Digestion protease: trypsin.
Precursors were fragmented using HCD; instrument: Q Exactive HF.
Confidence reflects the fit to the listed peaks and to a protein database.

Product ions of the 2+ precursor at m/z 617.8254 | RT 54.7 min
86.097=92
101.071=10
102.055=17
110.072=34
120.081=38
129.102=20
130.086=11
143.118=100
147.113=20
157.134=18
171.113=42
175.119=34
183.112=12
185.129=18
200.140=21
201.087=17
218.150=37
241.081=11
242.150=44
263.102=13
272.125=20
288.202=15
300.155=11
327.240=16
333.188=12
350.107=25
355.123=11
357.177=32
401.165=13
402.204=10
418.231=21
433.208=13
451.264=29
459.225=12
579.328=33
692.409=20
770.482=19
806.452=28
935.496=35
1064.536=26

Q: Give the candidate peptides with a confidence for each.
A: GLEENLQYLR - 99%

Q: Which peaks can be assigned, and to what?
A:
* 86.097 = immonium L/I
* 101.071 = immonium Q
* 102.055 = immonium E
* 143.118 = a2
* 171.113 = b2
* 175.119 = y1
* 242.150 = internal LQ
* 288.202 = y2
* 300.155 = b3
* 357.177 = internal ENL
* 451.264 = y3
* 579.328 = y4
* 692.409 = y5
* 806.452 = y6
* 935.496 = y7
* 1064.536 = y8